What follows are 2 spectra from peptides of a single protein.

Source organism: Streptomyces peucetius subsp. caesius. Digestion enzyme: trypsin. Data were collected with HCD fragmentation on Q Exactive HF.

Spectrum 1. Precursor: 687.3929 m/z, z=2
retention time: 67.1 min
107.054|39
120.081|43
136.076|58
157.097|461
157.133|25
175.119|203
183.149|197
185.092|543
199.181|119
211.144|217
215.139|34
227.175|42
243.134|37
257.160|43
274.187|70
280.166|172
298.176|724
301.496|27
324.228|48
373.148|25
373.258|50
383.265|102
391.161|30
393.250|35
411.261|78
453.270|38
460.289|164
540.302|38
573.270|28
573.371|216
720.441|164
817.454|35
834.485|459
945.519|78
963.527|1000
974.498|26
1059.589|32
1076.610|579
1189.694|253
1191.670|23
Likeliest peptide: SPLIENFLSVVR
P(correct): 99%
Labelled peaks: F immonium = 120.081; a2 = 157.097; y1 = 175.119; int(PL-CO) = 183.149; b2 = 185.092; int(LI-CO) = 199.181; int(PL) = 211.144; int(IE-CO) = 215.139; int(LI) = 227.175; int(IE) = 243.134; y2-NH3 = 257.160; y2 = 274.187; b3-H2O = 280.166; b3 = 298.176; int(PLI) = 324.228; int(ENF-H2O) = 373.148; y3 = 373.258; a4 = 383.265; int(ENF) = 391.161; b4-H2O = 393.250; b4 = 411.261; int(PLIE) = 453.270; y4 = 460.289; b5 = 540.302; y5 = 573.371; y6 = 720.441; y7-NH3 = 817.454; y7 = 834.485; y8-H2O = 945.519; y8 = 963.527; y9-NH3 = 1059.589; y9 = 1076.610; y10 = 1189.694

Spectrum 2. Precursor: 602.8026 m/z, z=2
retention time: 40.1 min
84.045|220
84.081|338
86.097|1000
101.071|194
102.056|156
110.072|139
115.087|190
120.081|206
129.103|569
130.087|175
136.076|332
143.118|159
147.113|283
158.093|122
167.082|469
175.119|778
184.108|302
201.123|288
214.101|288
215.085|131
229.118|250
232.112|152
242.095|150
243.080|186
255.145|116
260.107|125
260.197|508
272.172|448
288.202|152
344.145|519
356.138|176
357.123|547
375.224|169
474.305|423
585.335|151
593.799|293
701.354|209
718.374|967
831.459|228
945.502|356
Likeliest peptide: QMNLN[+0.9840]ESVLR
P(correct): 98%
Labelled peaks: E-H2O immonium = 84.045; L/I immonium = 86.097; a1 = 101.071; E immonium = 102.056; y1-NH3 = 158.093; y1 = 175.119; int(LN[+0.9840]-CO) = 201.123; int(LN[+0.9840]) = 229.118; a2 = 232.112; b2-H2O = 242.095; b2-NH3 = 243.080; b2 = 260.107; y2 = 288.202; b3-H2O = 356.138; b3-NH3 = 357.123; y4 = 474.305; y5-H2O = 585.335; prec-H2O^2+ = 593.799; y6-NH3 = 701.354; y6 = 718.374; y7 = 831.459; y8 = 945.502

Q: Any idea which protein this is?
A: Small ribosomal subunit protein bS6 (rpsF, A0ABY6IBE3).

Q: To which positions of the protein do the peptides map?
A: SPLIENFLSVVR (20-31), QMNLNESVLR (78-87).

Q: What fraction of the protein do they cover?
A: They cover 23% of the protein, 22 of its 96 residues.